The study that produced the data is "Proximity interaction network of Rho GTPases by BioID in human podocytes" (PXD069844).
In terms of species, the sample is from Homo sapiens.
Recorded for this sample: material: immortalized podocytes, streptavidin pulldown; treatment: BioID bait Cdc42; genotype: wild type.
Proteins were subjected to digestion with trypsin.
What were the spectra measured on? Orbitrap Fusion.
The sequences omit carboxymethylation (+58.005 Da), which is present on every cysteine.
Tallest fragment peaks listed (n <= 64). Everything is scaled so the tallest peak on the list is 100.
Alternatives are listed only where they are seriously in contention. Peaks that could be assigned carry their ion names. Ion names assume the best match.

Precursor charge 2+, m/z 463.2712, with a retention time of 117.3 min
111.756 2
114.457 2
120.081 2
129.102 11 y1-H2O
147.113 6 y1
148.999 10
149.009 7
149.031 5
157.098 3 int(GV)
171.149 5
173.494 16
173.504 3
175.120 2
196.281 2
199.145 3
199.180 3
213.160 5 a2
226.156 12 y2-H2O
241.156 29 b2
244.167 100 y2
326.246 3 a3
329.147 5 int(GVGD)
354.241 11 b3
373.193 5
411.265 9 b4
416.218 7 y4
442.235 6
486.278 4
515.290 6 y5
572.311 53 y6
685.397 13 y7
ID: [Formyl]-VLLGVGDPK
Confidence in the match: strong
Modified residues: formylation on the N-terminus; Chemical formula: C42H72N10O13; Precursor error: -0.2 ppm; Intensity explained: 78%; Protein: Nucleolar protein 56 (NOP56, O00567); Location: 91-99; Precursor neutral mass: 924.528 Da; Stretches of unproven order: V1-L2, G6-D7